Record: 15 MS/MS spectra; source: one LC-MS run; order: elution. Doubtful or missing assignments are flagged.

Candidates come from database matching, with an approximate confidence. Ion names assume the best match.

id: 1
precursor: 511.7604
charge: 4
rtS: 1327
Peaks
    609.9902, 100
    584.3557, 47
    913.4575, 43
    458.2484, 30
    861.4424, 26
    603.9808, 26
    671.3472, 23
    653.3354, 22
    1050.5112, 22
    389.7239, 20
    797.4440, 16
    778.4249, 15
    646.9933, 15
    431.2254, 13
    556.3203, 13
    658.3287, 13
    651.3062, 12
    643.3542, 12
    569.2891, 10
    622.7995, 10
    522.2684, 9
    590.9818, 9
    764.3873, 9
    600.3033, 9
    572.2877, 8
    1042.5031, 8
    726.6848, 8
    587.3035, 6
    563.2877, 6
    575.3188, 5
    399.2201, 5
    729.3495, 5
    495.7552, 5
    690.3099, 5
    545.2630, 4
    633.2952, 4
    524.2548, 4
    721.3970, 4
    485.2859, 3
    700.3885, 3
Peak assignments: [(584.36, "y5"), (778.42, "y6"), (389.72, "y6++"), (458.25, "y7++"), (658.33, "y10++"), (590.98, "y14+++"), (609.99, "y15+++"), (600.30, "b6"), (729.35, "b7")]
Proposed peptide: SEGGRIEVWDHH[Carbamidomethyl]APQLR [outside chance, 35%] or something unlisted [favoured, 65%]

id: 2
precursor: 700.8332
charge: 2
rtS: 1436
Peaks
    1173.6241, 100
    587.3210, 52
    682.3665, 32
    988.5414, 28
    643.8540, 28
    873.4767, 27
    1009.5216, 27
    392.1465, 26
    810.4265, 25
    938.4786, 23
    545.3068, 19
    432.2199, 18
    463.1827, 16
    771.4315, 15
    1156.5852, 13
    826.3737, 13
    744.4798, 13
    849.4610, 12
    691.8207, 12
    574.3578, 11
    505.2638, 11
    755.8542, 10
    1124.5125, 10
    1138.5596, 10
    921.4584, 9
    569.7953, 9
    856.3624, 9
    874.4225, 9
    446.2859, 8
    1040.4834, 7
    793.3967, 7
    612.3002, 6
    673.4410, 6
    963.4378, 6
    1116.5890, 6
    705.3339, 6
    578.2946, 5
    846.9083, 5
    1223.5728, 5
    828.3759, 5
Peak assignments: [(432.22, "y4"), (545.31, "y5"), (682.37, "y6"), (810.43, "y7"), (938.48, "y8"), (1009.52, "y9"), (505.26, "y9++"), (1138.56, "y10"), (392.15, "b3"), (463.18, "b4"), (856.36, "b7"), (1040.48, "b9"), (793.40, "y7-NH3"), (921.46, "y8-NH3")]
Proposed peptide: [Formyl]-SFEAQQHLAEGR [favoured, 65%] or S[Formyl]FEAQQHLAEGR [outside chance, 25%]
Same sequence; the site is what is uncertain.

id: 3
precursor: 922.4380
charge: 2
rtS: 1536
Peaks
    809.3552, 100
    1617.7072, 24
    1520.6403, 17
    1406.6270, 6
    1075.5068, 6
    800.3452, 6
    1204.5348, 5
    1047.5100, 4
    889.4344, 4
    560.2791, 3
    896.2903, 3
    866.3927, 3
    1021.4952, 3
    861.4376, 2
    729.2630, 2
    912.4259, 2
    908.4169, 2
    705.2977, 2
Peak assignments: [(560.28, "y5"), (889.43, "y8"), (1075.51, "y10"), (1204.53, "y11"), (1406.63, "y13"), (1520.64, "y15"), (1617.71, "y16"), (809.36, "y16++"), (800.35, "y16-H2O++")]
Proposed peptide: ILPGGSDEGETS[Formyl]IEQAGR [outside chance, 20%] or ILPGGSDEGET[Formyl]SIEQAGR [outside chance, 15%] or something unlisted [favoured, 65%]
Same sequence; the site is what is uncertain.

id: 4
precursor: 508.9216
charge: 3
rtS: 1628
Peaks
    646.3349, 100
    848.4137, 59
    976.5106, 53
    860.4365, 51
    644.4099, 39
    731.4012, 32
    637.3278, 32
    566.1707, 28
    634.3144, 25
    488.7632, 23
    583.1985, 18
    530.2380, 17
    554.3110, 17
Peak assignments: [(634.31, "y5"), (848.41, "y7"), (976.51, "y8"), (488.76, "y8++"), (646.33, "y11++"), (637.33, "y11-H2O++"), (530.24, "b5-H2O")]
Proposed peptide: TMDTVKDVWETAK picked at isotope +1 [probable, 90%]
Modifications: none
Formula: C66H106N16O23S
Order not shown by the fragments: T1-M2, D3-V5, D7-V8, W9-K13

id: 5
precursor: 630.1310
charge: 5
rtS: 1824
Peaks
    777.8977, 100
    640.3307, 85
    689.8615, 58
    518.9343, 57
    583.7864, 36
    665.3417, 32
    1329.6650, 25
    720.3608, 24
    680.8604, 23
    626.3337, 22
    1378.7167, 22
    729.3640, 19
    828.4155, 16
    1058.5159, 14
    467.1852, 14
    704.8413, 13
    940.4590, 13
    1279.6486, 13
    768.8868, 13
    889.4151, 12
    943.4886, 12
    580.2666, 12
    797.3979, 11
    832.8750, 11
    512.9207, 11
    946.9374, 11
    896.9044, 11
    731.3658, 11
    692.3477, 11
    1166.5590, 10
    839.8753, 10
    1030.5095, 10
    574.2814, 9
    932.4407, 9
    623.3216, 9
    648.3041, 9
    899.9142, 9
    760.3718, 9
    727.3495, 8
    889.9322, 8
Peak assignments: [(943.49, "y8"), (1058.52, "y9"), (1329.67, "y12"), (665.34, "y12++"), (729.36, "y13++"), (777.90, "y14++"), (518.93, "y14+++"), (828.42, "y15++"), (623.32, "y17+++"), (467.19, "b4"), (580.27, "b5"), (727.35, "b6"), (940.46, "b8"), (1166.56, "b10"), (583.79, "b10++"), (1279.65, "b11"), (640.33, "b11++"), (1378.72, "b12"), (689.86, "b12++"), (720.36, "y13-H2O++"), (768.89, "y14-H2O++"), (680.86, "b12-H2O++")]
Proposed peptide: [Formyl]-HTEALFGRPEIVITPQGTIDSSKDEHIK [outside chance, 30%] or HT[Formyl]EALFGRPEIVITPQGTIDSSKDEHIK [outside chance, 5%] or something unlisted [favoured, 65%]
Same sequence; the site is what is uncertain.

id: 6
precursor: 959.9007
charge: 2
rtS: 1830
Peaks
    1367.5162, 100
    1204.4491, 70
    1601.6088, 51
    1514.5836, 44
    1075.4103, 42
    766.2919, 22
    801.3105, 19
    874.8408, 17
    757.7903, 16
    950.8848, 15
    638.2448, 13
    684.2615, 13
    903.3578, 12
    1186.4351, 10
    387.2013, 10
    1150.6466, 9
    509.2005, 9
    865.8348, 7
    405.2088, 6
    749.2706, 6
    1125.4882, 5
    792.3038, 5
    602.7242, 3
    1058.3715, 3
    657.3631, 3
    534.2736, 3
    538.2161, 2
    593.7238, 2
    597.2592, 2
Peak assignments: [(509.20, "y3"), (638.24, "y4"), (766.29, "y5"), (903.36, "y6"), (1075.41, "y8"), (538.22, "y8++"), (1204.45, "y9"), (602.72, "y9++"), (1367.52, "y10"), (684.26, "y10++"), (1514.58, "y11"), (757.79, "y11++"), (1601.61, "y12"), (801.31, "y12++"), (874.84, "y13++"), (405.21, "b4"), (865.83, "b14++"), (749.27, "y5-NH3"), (1058.37, "y8-NH3"), (1186.44, "y9-H2O"), (593.72, "y9-H2O++"), (792.30, "y12-H2O++"), (387.20, "b4-H2O"), (534.27, "b5-H2O"), (950.88, "precursor-H2O++")]
Proposed peptide: GLFSFYEDGHQEC[Carbamidomethyl]C[Carbamidomethyl]R[Methyl] [favoured, 70%] or GLFSFYEDGHQE[Methyl]C[Carbamidomethyl]C[Carbamidomethyl]R [outside chance, 20%]
Same sequence; the site is what is uncertain.

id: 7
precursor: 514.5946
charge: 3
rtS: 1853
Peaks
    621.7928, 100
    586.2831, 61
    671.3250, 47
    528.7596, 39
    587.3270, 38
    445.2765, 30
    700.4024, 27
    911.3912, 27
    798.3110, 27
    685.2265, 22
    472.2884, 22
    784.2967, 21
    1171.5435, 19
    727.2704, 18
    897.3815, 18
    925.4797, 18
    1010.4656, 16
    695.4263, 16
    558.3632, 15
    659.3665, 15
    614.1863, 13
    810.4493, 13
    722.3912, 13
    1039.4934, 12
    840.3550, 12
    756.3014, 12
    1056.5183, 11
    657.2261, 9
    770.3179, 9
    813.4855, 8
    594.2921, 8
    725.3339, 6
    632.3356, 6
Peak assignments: [(445.28, "y4"), (558.36, "y5"), (695.43, "y6"), (810.45, "y7"), (925.48, "y8"), (1056.52, "y9"), (528.76, "y9++"), (1171.54, "y10"), (586.28, "y10++"), (621.79, "y11++"), (671.33, "y12++"), (1039.49, "y9-NH3")]
Proposed peptide: SLVADMDDHILKGQ [secure, 99%]
Modifications: none
Formula: C65H108N18O23S
Order not shown by the fragments: S1-L2, L11-Q14

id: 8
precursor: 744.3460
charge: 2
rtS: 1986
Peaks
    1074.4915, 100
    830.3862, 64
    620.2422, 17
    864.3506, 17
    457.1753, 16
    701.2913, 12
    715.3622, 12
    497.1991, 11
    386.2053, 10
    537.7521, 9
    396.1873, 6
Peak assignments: [(497.20, "y4"), (701.29, "y6"), (864.35, "y7"), (1074.49, "y9"), (537.75, "y9++"), (396.19, "b4-H2O"), (715.36, "int PLYGFH")]
Proposed peptide: EGNLPLYGFHDPE [probable, 90%]
Modifications: none
Formula: C68H94N16O22
From protein: 6-phosphogluconate dehydrogenase, decarboxylating 2 (PGD2, Q9FWA3)
Order not shown by the fragments: E1-L4, P5-L6, G8-F9, H10-E13

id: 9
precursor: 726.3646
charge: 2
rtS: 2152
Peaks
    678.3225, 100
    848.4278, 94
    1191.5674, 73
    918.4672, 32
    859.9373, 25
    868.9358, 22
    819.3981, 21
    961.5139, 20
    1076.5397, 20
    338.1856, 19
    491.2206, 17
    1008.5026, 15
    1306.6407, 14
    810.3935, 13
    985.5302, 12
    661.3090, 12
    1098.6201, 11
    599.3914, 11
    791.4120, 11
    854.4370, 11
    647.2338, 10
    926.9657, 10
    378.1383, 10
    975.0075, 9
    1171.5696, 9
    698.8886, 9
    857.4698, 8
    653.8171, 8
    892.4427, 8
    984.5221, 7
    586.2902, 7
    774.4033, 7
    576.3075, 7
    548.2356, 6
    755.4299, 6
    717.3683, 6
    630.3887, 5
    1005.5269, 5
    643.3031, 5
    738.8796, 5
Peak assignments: [(338.19, "y2"), (678.32, "y5"), (791.41, "y6"), (848.43, "y7"), (961.51, "y8"), (1076.54, "y9"), (1191.57, "y10"), (491.22, "b4"), (774.40, "b7"), (586.29, "b5-H2O"), (643.30, "b6-H2O")]
Proposed peptide: LFDDIGIPQDYR [secure, 99%]
Modifications: none
Formula: C66H98N16O21
Order not shown by the fragments: L1-F2, P8-D10, Y11-R12

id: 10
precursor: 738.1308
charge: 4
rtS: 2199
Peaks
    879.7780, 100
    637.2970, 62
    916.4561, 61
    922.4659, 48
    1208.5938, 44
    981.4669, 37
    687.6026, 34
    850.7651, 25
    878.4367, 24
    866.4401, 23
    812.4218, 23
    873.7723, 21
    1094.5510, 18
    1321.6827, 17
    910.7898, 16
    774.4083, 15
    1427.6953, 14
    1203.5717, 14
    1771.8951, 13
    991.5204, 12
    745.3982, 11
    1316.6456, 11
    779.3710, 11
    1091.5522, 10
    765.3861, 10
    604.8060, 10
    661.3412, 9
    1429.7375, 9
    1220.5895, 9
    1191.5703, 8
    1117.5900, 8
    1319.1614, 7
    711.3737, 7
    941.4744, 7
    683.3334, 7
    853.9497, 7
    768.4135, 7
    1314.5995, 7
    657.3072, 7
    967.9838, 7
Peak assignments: [(637.30, "y5"), (765.39, "y6"), (866.44, "y7"), (981.47, "y8"), (1094.55, "y9"), (1208.59, "y10"), (604.81, "y10++"), (1321.68, "y11"), (661.34, "y11++"), (768.41, "y13++"), (1117.59, "y19++"), (745.40, "y19+++"), (774.41, "y20+++"), (812.42, "y21+++"), (850.77, "y22+++"), (1319.16, "y23++"), (879.78, "y23+++"), (922.47, "y24+++"), (1191.57, "y10-NH3")]
Proposed peptide: ALQSDNSTVNRVETLLNLDTKPYSDR [secure, 99%]
Modifications: none
Formula: C124H205N37O46
Order not shown by the fragments: A1-L2, T8-E13, T14-L15, P22-R26

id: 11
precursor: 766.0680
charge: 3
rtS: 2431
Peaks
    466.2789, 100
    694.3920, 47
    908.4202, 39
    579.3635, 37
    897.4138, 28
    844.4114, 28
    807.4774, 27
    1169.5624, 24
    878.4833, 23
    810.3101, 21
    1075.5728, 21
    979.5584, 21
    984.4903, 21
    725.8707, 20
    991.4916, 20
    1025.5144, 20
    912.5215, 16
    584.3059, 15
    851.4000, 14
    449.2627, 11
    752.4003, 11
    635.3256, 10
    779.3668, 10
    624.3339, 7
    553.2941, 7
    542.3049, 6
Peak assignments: [(466.28, "y4"), (579.36, "y5"), (694.39, "y6"), (807.48, "y7"), (979.56, "y9"), (553.29, "b6"), (624.33, "b7"), (752.40, "b8"), (1025.51, "b10"), (1169.56, "b12")]
Proposed peptide: IGEGPVAQC[Carbamidomethyl]ISGFTALDIPPPR picked at isotope +1 [probable, 90%]
Modifications: carbamidomethylation on C9
Formula: C102H163N27O31S
Order not shown by the fragments: I1-V6, C9-I10, S11-G12, T14-A15, P19-R22

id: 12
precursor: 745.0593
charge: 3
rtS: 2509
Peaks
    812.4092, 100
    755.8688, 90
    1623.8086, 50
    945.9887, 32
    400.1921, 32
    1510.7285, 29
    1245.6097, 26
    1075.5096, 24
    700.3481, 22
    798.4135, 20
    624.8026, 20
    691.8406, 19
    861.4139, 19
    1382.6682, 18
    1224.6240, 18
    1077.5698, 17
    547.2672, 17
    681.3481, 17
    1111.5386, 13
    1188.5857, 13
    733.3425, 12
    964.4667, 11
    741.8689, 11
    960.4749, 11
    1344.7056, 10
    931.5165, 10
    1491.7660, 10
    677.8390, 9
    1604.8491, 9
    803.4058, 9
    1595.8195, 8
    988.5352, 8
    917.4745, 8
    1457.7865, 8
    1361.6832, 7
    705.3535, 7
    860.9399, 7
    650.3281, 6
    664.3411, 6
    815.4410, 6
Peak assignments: [(547.27, "b4"), (733.34, "b5"), (861.41, "b6"), (960.47, "b7"), (1075.51, "b8"), (1188.59, "b9"), (1245.61, "b10"), (1382.67, "b11"), (691.84, "b11++"), (1510.73, "b12"), (755.87, "b12++"), (1623.81, "b13"), (812.41, "b13++"), (860.94, "b14++"), (917.47, "b15++"), (945.99, "b16++"), (803.41, "b13-H2O++"), (705.35, "a5"), (1595.82, "a13")]
Proposed peptide: VYHFWQVDLGHQLPIGLPN [secure, 99%]
Modifications: none
Formula: C107H153N27O26
From protein: Oil body-associated protein 1A (OBAP1A, Q9ZVY7)
Order not shown by the fragments: V1-F4, L17-N19

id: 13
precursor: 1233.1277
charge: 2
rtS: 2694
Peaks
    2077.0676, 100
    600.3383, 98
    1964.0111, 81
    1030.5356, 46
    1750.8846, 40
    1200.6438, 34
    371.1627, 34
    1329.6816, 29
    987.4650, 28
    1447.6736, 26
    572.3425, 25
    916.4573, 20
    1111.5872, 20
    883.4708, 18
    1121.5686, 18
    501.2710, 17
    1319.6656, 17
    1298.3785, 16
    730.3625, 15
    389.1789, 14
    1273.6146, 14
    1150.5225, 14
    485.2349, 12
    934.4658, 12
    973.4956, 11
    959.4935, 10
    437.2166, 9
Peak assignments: [(389.18, "y3"), (501.27, "b5"), (600.34, "b6"), (883.47, "b8"), (1030.54, "b9"), (1200.64, "b11"), (1329.68, "b12"), (1964.01, "b17"), (2077.07, "b18"), (485.23, "y4-NH3"), (973.50, "b17-H2O++"), (572.34, "a6"), (730.36, "int PWFGIE")]
Proposed peptide: KVSGEVPWFGIEQEYTLLQQN [probable, 90%]
Modifications: none
Formula: C113H169N27O35
Order not shown by the fragments: K1-E5, P7-W8, G10-I11, Q13-L17, Q19-N21

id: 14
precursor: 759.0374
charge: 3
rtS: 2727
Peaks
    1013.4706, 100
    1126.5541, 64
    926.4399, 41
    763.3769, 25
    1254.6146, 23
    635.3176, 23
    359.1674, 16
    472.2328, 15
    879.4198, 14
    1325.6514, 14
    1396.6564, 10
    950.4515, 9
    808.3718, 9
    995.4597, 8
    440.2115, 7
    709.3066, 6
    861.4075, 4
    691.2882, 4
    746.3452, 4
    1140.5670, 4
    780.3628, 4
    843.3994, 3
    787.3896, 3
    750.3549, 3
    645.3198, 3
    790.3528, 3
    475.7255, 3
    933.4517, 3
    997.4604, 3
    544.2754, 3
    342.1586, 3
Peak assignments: [(359.17, "y3"), (635.32, "y5"), (763.38, "y6"), (926.44, "y7"), (1013.47, "y8"), (1126.55, "y9"), (1254.61, "y10"), (1325.65, "y11"), (709.31, "b6"), (808.37, "b7"), (879.42, "b8"), (950.45, "b9"), (746.35, "y6-NH3"), (995.46, "y8-H2O"), (691.29, "b6-H2O"), (861.41, "b8-H2O")]
Proposed peptide: YTDESLVAAAQLSYQYISD[Dehydrated]R [favoured, 75%] or YTDESLVAAAQLSYQYIS[Dehydrated]DR [outside chance, 15%]
Same sequence; the site is what is uncertain.
From protein: Chaperone protein ClpC1, chloroplastic (CLPC1, Q9FI56)

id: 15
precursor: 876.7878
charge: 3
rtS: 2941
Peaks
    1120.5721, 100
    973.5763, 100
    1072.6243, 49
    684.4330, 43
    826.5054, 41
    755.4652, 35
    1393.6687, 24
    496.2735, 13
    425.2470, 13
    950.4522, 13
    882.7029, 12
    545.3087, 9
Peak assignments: [(684.43, "y6"), (755.47, "y7"), (826.51, "y8"), (973.58, "y9"), (1072.62, "y10"), (1393.67, "b14")]
Proposed peptide: SFLLTN[Deamidated]GSTVEGDAYVFAAPVDILK [probable, 90%]
Modifications: deamidation on N6
Formula: C121H186N26O39
Order not shown by the fragments: S1-A14, P20-K25

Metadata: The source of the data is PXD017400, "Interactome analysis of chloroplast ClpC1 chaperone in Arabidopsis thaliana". Biological source: Arabidopsis thaliana. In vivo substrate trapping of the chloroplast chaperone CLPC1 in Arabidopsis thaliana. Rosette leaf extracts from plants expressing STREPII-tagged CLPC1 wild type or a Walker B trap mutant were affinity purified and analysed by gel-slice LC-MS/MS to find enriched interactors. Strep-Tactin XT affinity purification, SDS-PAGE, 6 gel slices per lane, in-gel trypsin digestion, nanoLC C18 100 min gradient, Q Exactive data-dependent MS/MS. The peptides come from proteins digested with trypsin. Which instrument? Q Exactive.